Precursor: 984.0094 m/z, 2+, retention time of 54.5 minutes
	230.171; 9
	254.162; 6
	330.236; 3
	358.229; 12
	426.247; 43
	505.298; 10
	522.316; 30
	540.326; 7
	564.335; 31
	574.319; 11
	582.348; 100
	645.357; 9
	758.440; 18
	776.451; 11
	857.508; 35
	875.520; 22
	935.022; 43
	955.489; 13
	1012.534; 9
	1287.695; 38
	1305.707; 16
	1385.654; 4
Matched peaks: 582.35 is y5; 1012.53 is y9; 358.23 is b1 +(+229.16)-Q; 505.30 is b2 +F; 955.49 is b6; 574.32 is b3-H3PO4; 645.36 is b4-H3PO4; 758.44 is b5-H3PO4; 857.51 is b6-H3PO4; 1287.70 is b10-H3PO4; 330.24 is a1; 935.02 is prec-H3PO4²⁺; 254.16 is PR internal; 230.17 is tag ion
Assignment: (+229.16)-QFS(+79.97)ALVPAFDPRPGR [almost certain]
Theoretical neutral mass: 1966.0029 Da | Explained intensity: 66% | Bonds covered: 4 of 14 | Protein match: E3 ubiquitin-protein ligase HECTD1 (HECTD1, Q9ULT8) | Protein positions: 1770-1784 | Measured neutral mass: 1966.004 Da

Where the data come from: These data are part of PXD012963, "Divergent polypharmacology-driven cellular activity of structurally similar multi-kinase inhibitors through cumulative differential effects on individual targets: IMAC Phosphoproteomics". The analysed material came from Homo sapiens. Protein digestion was performed with trypsin. Instrument: Q Exactive.